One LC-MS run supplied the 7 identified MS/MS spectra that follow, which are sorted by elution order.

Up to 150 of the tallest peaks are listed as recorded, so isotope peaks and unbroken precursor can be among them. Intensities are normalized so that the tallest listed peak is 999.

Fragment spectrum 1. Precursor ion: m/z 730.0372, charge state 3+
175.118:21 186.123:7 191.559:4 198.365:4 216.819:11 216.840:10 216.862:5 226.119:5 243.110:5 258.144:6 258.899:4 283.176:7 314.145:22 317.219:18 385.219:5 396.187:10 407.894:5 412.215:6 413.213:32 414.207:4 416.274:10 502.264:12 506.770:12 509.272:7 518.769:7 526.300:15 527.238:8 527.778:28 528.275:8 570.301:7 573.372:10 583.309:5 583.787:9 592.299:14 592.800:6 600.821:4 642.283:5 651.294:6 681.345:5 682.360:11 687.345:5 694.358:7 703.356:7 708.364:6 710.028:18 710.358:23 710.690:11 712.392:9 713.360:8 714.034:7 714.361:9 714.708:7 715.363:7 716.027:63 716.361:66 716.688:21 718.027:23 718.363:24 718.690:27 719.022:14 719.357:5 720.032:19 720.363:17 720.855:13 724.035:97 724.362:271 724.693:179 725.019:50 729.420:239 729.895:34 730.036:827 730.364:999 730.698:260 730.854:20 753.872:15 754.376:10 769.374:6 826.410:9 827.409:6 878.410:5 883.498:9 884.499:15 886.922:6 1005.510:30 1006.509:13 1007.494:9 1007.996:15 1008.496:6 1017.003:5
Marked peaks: y1 (175.118), b7-H2O^2 (314.145), b10-H2O^2 (518.769), b10^2 (527.778), b10^2 isotope (528.275), b11-NH3^2 (583.787), b11^2 (592.299), b11^2 isotope (592.800), y5 (682.360), y11^2 (694.358), parent-H2O^3 (724.035), parent-NH3^3 (724.362), parent-NH3^3 isotope (724.693), parent^3 (730.036), b14^2 (753.872), b14^2 isotope (754.376), b16-NH3^2 (878.410), b16^2 (886.922), y8 (1005.510), y8 isotope (1006.509), b18^2 (1007.494), b18^2 isotope (1007.996), b18^2 2nd isotope (1008.496)
Peptide candidates:
* (+42.01)-SSGAGSRRPREPPEHELQR	0.90
Calculated monoisotopic mass: 2187.0893 Da | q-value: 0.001 | Measured neutral mass: 2187.090 Da

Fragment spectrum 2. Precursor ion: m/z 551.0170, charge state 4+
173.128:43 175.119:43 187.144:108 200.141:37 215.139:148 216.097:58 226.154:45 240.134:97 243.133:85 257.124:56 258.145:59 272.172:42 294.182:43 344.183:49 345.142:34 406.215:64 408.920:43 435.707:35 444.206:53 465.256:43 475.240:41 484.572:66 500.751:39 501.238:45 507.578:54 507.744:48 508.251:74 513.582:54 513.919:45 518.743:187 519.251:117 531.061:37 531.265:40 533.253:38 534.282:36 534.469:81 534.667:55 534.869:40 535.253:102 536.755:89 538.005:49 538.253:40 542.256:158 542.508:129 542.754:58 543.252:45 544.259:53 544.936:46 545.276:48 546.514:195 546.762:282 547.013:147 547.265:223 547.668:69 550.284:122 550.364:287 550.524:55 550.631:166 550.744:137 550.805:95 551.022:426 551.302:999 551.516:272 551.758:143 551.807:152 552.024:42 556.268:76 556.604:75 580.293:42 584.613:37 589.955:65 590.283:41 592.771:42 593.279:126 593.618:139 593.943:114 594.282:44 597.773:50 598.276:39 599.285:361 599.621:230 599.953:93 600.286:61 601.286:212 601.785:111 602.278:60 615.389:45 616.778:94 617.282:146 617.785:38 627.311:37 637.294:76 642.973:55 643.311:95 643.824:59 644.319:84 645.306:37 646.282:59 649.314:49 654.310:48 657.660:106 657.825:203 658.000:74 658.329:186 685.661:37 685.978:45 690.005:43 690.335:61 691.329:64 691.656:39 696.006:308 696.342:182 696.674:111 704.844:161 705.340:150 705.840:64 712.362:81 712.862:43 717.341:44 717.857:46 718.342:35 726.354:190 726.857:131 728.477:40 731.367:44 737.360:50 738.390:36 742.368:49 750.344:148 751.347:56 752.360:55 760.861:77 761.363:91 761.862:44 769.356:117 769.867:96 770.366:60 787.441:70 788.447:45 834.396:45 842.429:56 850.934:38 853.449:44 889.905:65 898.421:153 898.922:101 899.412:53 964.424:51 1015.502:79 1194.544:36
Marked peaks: y2-NH3 (258.145), int SQE (345.142), y3 (406.215), y7^2 (444.206), b11^3 (484.572), y8^2 (500.751), b12^3 (513.582), b12^3 isotope (513.919), y4 (535.253), b8^2 (536.755), parent-H2O^4 (546.514), parent-NH3^4 (546.762), parent-NH3^4 isotope (547.013), parent-NH3^4 2nd isotope (547.265), b13^3 (556.268), b13^3 isotope (556.604), b9-NH3^2 (592.771), b14^3 (599.285), b14^3 isotope (599.621), b14^3 2nd isotope (599.953), b14^3 3rd isotope (600.286), b9^2 (601.286), b9^2 isotope (601.785), b15^3 (642.973), b15^3 isotope (643.311), y5-H2O (645.306), y5-NH3 (646.282), b10-NH3^2 (649.314), b10^2 (657.825), b10^2 isotope (658.329), b16^3 (685.661), b11-H2O^2 (717.341), b11^2 (726.354), b11^2 isotope (726.857), y6 (750.344), y6 isotope (751.347), b12-H2O^2 (760.861), b12-NH3^2 (761.363), b12-NH3^2 isotope (761.862), b12^2 (769.867), b12^2 isotope (770.366), b14-NH3^2 (889.905), b14^2 (898.421), b14^2 isotope (898.922)
Peptide candidates:
* QEELRRMEELHSQEMQK	0.99
Calculated monoisotopic mass: 2200.0365 Da | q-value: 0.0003 | Measured neutral mass: 2200.039 Da

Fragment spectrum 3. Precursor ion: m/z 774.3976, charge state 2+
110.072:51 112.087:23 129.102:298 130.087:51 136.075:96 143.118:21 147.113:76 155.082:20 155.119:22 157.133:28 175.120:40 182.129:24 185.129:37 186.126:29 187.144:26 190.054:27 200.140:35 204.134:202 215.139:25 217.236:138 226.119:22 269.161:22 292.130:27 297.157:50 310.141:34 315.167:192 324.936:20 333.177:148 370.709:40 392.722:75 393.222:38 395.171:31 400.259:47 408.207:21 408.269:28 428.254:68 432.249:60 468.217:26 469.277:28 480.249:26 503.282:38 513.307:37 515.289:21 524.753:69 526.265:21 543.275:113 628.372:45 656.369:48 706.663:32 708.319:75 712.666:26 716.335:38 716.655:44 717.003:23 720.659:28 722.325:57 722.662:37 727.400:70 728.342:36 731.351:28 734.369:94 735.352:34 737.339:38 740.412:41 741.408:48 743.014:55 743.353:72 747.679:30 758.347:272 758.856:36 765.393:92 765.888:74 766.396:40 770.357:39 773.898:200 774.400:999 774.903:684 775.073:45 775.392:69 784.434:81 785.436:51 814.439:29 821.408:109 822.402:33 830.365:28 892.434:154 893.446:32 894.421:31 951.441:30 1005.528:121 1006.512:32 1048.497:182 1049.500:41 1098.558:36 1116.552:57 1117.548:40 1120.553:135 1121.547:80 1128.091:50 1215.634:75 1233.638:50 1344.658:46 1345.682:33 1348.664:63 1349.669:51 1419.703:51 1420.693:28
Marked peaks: y1-H2O (129.102), y1-NH3 (130.087), y1 (147.113), int LA-CO (157.133), b2-H2O (182.129), int LA (185.129), y2-H2O (186.126), b2 (200.140), y2 (204.134), b3-H2O (297.157), b3 (315.167), y3 (333.177), a4 (400.259), b4 (428.254), y4 (432.249), y5 (503.282), b5 (543.275), a6 (628.372), b6 (656.369), b7 (727.400), y8 (734.369), parent-H2O^2 (765.393), parent-H2O^2 isotope (765.888), parent-H2O^2 2nd isotope (766.396), parent^2 (774.400), parent^2 isotope (774.903), b8 (814.439), y9 (821.408), y10 (892.434), y10 isotope (893.446), y11 (1005.528), b12-H2O (1098.558), b12 (1116.552), b12 isotope (1117.548), y12 (1120.553), y12 isotope (1121.547), b13 (1215.634), y13 (1233.638), b14 (1344.658), y14 (1348.664), y14 isotope (1349.669), y15 (1419.703)
Peptide candidates:
* KADIDLASGSSAVEGK	0.99
Calculated monoisotopic mass: 1546.7839 Da | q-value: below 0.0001 | Measured neutral mass: 1546.781 Da

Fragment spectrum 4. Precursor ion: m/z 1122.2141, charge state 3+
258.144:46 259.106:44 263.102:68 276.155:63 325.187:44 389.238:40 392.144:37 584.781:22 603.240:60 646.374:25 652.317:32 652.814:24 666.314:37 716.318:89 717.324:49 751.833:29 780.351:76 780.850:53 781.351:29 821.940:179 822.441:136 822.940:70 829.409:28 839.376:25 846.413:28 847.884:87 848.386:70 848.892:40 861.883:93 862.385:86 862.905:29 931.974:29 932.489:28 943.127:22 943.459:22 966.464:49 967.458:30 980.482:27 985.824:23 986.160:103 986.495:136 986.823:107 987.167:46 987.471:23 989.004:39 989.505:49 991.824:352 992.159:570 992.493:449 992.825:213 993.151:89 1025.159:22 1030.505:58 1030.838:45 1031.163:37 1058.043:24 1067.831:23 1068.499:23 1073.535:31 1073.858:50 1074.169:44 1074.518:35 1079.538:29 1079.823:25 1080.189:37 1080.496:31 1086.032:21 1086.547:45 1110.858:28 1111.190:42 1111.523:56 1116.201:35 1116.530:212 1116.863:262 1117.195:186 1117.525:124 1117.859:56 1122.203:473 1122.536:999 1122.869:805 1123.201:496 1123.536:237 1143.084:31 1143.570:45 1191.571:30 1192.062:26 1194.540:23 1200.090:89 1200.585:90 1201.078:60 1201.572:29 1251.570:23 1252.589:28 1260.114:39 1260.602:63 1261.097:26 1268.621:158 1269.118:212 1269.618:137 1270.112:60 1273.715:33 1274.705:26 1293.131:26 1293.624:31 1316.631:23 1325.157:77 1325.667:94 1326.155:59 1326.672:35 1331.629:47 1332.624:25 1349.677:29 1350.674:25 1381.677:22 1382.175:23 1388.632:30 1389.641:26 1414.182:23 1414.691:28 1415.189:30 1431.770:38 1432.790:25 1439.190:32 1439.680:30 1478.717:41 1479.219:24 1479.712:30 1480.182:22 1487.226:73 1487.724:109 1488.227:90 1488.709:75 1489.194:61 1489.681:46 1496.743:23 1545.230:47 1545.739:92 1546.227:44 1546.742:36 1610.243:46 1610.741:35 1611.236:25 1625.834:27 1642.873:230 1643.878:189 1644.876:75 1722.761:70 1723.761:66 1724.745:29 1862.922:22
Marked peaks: y2-H2O (258.144), b2-H2O (259.106), int FD (263.102), y2 (276.155), int PNL (325.187), y3 (389.238), b3 (392.144), b5 (603.240), y6 (646.374), b6 (716.318), b6 isotope (717.324), b13^2 (751.833), b14^2 (780.351), b14^2 isotope (780.850), b14^2 2nd isotope (781.351), y16^2 (821.940), y16^2 isotope (822.441), y16^2 2nd isotope (822.940), b7 (829.409), b15^2 (861.883), b15^2 isotope (862.385), y18^2 (931.974), b8 (966.464), y19-NH3^2 (980.482), y19^2 (989.004), y19^2 isotope (989.505), b9 (1080.496), y21^2 (1086.032), parent-H2O^3 (1116.201), parent-NH3^3 (1116.530), parent-NH3^3 isotope (1116.863), parent-NH3^3 2nd isotope (1117.195), parent-NH3^3 3rd isotope (1117.525), y22^2 (1143.084), y23-NH3^2 (1191.571), y23-NH3^2 isotope (1192.062), b10 (1194.540), y23^2 (1200.090), y23^2 isotope (1200.585), y23^2 2nd isotope (1201.078), y23^2 3rd isotope (1201.572), b11 (1251.570), y24-NH3^2 (1260.114), y24^2 (1268.621), y24^2 isotope (1269.118), y24^2 2nd isotope (1269.618), y24^2 3rd isotope (1270.112), y12 (1273.715), y25-NH3^2 (1316.631), y25^2 (1325.157), y25^2 isotope (1325.667), y26^2 (1381.677), y26^2 isotope (1382.175), b12 (1388.632), b12 isotope (1389.641), y14 (1431.770), b27^2 (1439.190), b27^2 isotope (1439.680), y28-NH3^2 (1478.717), y28-NH3^2 isotope (1479.219), y28-NH3^2 2nd isotope (1479.712), b28-NH3^2 (1480.182), y28^2 (1487.226), y28^2 isotope (1487.724), y28^2 2nd isotope (1488.227), b29^2 (1545.230), b29^2 isotope (1545.739), y16-NH3 (1625.834), y16 (1642.873), y16 isotope (1643.878), y16 2nd isotope (1644.876), b15 (1722.761), b15 isotope (1723.761), y18 (1862.922)
Peptide candidates:
* (+42.01)-SFDPNLLHNNGHNGYPNGTSAALRETGVIEK	0.99
Calculated monoisotopic mass: 3363.6232 Da | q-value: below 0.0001 | Measured neutral mass: 3363.620 Da

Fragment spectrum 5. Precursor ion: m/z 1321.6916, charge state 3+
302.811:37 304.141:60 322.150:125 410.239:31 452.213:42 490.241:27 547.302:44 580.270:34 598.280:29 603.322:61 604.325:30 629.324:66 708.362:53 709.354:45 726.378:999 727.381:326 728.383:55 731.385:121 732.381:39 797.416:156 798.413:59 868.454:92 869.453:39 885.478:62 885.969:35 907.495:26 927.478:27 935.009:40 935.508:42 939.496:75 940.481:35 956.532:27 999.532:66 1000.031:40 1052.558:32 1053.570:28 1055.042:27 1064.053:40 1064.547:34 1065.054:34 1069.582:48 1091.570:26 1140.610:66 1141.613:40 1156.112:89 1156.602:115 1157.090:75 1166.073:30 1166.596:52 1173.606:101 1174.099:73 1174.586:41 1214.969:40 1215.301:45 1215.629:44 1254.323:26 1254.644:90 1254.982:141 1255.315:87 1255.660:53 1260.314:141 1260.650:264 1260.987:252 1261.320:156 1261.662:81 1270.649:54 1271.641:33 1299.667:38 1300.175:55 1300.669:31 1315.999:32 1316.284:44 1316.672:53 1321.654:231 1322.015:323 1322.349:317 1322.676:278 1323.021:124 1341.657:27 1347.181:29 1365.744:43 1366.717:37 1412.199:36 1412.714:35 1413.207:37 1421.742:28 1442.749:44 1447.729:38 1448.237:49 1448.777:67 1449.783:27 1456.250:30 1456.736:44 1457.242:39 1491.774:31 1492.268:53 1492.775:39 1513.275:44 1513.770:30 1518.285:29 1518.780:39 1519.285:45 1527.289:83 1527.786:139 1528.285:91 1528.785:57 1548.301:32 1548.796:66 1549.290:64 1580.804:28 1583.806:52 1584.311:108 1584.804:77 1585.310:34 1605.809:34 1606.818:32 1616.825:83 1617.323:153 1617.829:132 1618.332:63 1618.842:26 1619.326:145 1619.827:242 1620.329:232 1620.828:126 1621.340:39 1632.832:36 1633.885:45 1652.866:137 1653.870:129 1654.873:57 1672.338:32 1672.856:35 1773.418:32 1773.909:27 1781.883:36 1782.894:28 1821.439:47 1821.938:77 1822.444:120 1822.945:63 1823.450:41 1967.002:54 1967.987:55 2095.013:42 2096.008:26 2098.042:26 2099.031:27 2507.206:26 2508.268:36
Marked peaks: b3-H2O (304.141), b3 (322.150), int PAIQ (410.239), int PPQE (452.213), b5 (490.241), int PPQEQ (580.270), b6 (603.322), b6 isotope (604.325), y5 (629.324), y6-H2O (708.362), y6-NH3 (709.354), y6 (726.378), y6 isotope (727.381), y6 2nd isotope (728.383), b7 (731.385), y7 (797.416), y7 isotope (798.413), y8 (868.454), y8 isotope (869.453), b17^2 (885.478), b18^2 (935.009), b18^2 isotope (935.508), y9 (939.496), y10 (1052.558), y10 isotope (1053.570), b10 (1069.582), b21^2 (1091.570), b11 (1140.610), b11 isotope (1141.613), b22^2 (1156.112), y22^2 (1166.073), y11-NH3 (1166.596), y12 (1270.649), y12 isotope (1271.641), y25^2 (1299.667), y25^2 isotope (1300.175), y25^2 2nd isotope (1300.669), parent-NH3^3 (1315.999), y13 (1341.657), b13 (1365.744), y27^2 (1412.199), y14 (1442.749), y28^2 (1447.729), y28^2 isotope (1448.237), b28^2 (1456.250), b30^2 (1548.301), b30^2 isotope (1548.796), b30^2 2nd isotope (1549.290), b31^2 (1583.806), b31^2 isotope (1584.311), b31^2 2nd isotope (1584.804), b31^2 3rd isotope (1585.310), y31^2 (1616.825), y31^2 isotope (1617.323), y31^2 2nd isotope (1617.829), y31^2 3rd isotope (1618.332), b32^2 (1619.326), b32^2 isotope (1619.827), b32^2 2nd isotope (1620.329), b32^2 3rd isotope (1620.828), y16 (1652.866), y16 isotope (1653.870), y16 2nd isotope (1654.873), y32-NH3^2 (1672.338), y17 (1781.883), y17 isotope (1782.894), y35^2 (1821.439), y35^2 isotope (1821.938), y35^2 2nd isotope (1822.444), y35^2 3rd isotope (1822.945), y19 (1967.002), y20 (2095.013), y20 isotope (2096.008)
Peptide candidates:
* SPHPAIQPLQAPQPAVHVQGQEPLTASMLAAAPPQEQK	0.99
Calculated monoisotopic mass: 3962.0473 Da | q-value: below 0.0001 | Measured neutral mass: 3962.053 Da

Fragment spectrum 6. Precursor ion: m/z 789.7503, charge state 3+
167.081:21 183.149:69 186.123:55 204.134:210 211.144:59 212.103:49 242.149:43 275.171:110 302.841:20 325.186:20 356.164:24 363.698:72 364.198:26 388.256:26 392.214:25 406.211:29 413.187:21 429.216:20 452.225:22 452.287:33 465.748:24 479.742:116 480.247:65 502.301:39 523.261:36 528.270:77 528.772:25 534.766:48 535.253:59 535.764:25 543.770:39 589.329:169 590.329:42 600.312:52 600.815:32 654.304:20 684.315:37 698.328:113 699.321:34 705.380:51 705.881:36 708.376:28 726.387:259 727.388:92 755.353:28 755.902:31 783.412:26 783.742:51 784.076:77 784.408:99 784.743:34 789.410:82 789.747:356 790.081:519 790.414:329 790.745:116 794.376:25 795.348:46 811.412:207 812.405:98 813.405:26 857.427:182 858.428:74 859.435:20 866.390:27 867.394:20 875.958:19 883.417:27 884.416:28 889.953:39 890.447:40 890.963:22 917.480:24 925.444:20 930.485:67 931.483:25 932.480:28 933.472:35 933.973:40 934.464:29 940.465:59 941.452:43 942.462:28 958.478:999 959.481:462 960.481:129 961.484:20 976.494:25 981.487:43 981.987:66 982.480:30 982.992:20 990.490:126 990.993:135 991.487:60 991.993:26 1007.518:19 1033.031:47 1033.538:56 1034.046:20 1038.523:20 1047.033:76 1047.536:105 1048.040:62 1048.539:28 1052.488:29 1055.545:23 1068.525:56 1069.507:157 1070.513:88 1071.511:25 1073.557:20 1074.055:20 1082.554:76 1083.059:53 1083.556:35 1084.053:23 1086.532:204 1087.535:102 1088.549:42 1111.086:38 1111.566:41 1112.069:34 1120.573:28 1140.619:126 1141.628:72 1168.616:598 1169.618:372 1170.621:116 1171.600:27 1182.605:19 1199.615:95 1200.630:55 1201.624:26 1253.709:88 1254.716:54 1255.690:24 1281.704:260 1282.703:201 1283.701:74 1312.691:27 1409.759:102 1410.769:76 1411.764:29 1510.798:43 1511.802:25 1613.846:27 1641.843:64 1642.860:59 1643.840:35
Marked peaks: int PL-CO (183.149), y2-H2O (186.123), y2 (204.134), int PL (211.144), int IQ (242.149), y3 (275.171), b3 (356.164), y7^2 (363.698), y7^2 isotope (364.198), y4 (388.256), b7^2 (406.211), b4 (413.187), y8^2 (429.216), int HSNL (452.225), int PLIQ (452.287), b8^2 (479.742), b8^2 isotope (480.247), y5 (502.301), b9^2 (528.270), b9^2 isotope (528.772), y10-H2O^2 (534.766), y10-NH3^2 (535.253), y10^2 (543.770), y6 (589.329), y6 isotope (590.329), y11^2 (600.312), y11^2 isotope (600.815), b6 (698.328), b12^2 (705.380), b12^2 isotope (705.881), y7-H2O (708.376), y7 (726.387), y7 isotope (727.388), b13^2 (755.902), a7 (783.412), parent-H2O^3 (783.742), parent-H2O^3 isotope (784.076), parent-H2O^3 2nd isotope (784.408), parent-H2O^3 3rd isotope (784.743), parent^3 (789.747), parent^3 isotope (790.081), parent^3 2nd isotope (790.414), parent^3 3rd isotope (790.745), b7-NH3 (794.376), b7 (811.412), y8 (857.427), y8 isotope (858.428), y8 2nd isotope (859.435), b15^2 (889.953), b15^2 isotope (890.447), a8 (930.485), a8 isotope (931.483), a8 2nd isotope (932.480), b16^2 (933.472), b16^2 isotope (933.973), b8-H2O (940.465), b8-NH3 (941.452), b8-NH3 isotope (942.462), b8 (958.478), b8 isotope (959.481), b8 2nd isotope (960.481), b8 3rd isotope (961.484), b17-H2O^2 (981.487), b17-NH3^2 (981.987), b17-NH3^2 isotope (982.480), b17^2 (990.490), b17^2 isotope (990.993), b17^2 2nd isotope (991.487), b17^2 3rd isotope (991.993), b18^2 (1047.033), b18^2 isotope (1047.536), b18^2 2nd isotope (1048.040), b18^2 3rd isotope (1048.539), b9 (1055.545), y10-H2O (1068.525), y10-NH3 (1069.507), y10-NH3 isotope (1070.513), y10-NH3 2nd isotope (1071.511), b19-H2O^2 (1073.557), b19-H2O^2 isotope (1074.055), b19^2 (1082.554), b19^2 isotope (1083.059), b19^2 2nd isotope (1083.556), b19^2 3rd isotope (1084.053), y10 (1086.532), y10 isotope (1087.535), a10 (1140.619), a10 isotope (1141.628), b10 (1168.616), b10 isotope (1169.618), b10 2nd isotope (1170.621), y11-NH3 (1182.605), y11 (1199.615), a11 (1253.709), a11 isotope (1254.716), b11 (1281.704), b11 isotope (1282.703), b11 2nd isotope (1283.701), y12 (1312.691), b12 (1409.759), b12 isotope (1410.769), b12 2nd isotope (1411.764), b13 (1510.798), b13 isotope (1511.802), a14 (1613.846), b14 (1641.843), b14 isotope (1642.860)
Peptide candidates:
* (-17.03)-QMLGERLFPLIQTMHSNLAGK	0.99
Calculated monoisotopic mass: 2366.2239 Da | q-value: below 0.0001 | Measured neutral mass: 2366.229 Da

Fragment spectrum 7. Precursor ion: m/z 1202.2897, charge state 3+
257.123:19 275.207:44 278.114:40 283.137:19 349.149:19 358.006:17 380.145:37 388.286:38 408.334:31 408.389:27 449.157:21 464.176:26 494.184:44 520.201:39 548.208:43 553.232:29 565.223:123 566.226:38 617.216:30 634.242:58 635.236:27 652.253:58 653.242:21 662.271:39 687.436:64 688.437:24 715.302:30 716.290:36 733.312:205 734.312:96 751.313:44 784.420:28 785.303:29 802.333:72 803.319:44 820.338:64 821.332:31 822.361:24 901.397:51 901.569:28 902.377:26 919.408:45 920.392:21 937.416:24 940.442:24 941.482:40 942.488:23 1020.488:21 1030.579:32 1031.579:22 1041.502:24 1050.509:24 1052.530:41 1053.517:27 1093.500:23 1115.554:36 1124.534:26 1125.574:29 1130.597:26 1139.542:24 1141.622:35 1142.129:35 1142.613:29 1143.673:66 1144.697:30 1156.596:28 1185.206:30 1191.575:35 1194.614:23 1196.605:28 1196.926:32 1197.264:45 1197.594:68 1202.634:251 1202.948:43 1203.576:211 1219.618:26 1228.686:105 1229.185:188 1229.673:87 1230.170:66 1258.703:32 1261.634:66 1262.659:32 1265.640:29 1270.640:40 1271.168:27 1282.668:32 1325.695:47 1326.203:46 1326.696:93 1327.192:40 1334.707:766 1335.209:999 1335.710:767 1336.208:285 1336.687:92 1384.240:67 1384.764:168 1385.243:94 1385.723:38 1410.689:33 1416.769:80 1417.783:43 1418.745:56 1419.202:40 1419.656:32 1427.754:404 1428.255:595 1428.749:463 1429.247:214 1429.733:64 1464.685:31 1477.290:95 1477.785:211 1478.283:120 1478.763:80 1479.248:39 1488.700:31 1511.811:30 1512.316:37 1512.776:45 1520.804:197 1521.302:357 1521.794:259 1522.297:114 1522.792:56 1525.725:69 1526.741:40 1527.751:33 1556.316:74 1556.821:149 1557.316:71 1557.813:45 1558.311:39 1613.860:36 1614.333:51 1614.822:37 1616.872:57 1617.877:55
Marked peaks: y2 (275.207), int YNA (349.149), b3 (380.145), y3 (388.286), b4 (494.184), b5-NH3 (548.208), b5 (565.223), b5 isotope (566.226), b6-H2O (634.242), b6-NH3 (635.236), b6 (652.253), y6 (687.436), y6 isotope (688.437), b7-H2O (733.312), b7-H2O isotope (734.312), b7 (751.313), b8-H2O (820.338), y8 (901.569), b9-H2O (919.408), b9-NH3 (920.392), b9 (937.416), y21^2 (1141.622), y21^2 isotope (1142.129), y10 (1143.673), parent-NH3^3 (1196.605), y23^2 (1228.686), y23^2 isotope (1229.185), y11 (1258.703), y25-H2O^2 (1325.695), y25-H2O^2 isotope (1326.203), y25-H2O^2 2nd isotope (1326.696), y25-H2O^2 3rd isotope (1327.192), y25^2 (1334.707), y25^2 isotope (1335.209), y25^2 2nd isotope (1335.710), y25^2 3rd isotope (1336.208), y26^2 (1384.240), y13 (1416.769), y13 isotope (1417.783), y27-H2O^2 (1418.745), y27^2 (1427.754), y27^2 isotope (1428.255), y27^2 2nd isotope (1428.749), y27^2 3rd isotope (1429.247), y28^2 (1477.290), y28^2 isotope (1477.785), y28^2 2nd isotope (1478.283), y29-H2O^2 (1511.811), y29-H2O^2 isotope (1512.316), y29^2 (1520.804), y29^2 isotope (1521.302), y29^2 2nd isotope (1521.794), y29^2 3rd isotope (1522.297), y30^2 (1556.316), y30^2 isotope (1556.821), y30^2 2nd isotope (1557.316), y30^2 3rd isotope (1557.813), y15 (1616.872), y15 isotope (1617.877)
Peptide candidates:
* TDYNASVSVPDSSGPERILSISADIETIGEILKK	0.90
Calculated monoisotopic mass: 3603.8520 Da | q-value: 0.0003 | Measured neutral mass: 3603.847 Da

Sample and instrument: This one is from Mus musculus. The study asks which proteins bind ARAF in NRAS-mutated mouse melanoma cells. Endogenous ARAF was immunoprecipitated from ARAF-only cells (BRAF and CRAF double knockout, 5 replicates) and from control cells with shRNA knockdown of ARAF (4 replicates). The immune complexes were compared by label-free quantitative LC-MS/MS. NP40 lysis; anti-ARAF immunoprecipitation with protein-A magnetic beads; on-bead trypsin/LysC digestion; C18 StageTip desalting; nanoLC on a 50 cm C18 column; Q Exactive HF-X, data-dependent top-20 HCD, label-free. Conditions of this sample: strain: NRAS-mutated mouse melanoma cells; material: cultured melanoma cells; medium: HAM F-12 with 10% fetal bovine serum; extract: anti-ARAF immunoprecipitation, on-bead tryptic digest. Cleaved with trypsin. Which instrument and fragmentation? Q Exactive HF-X and HCD.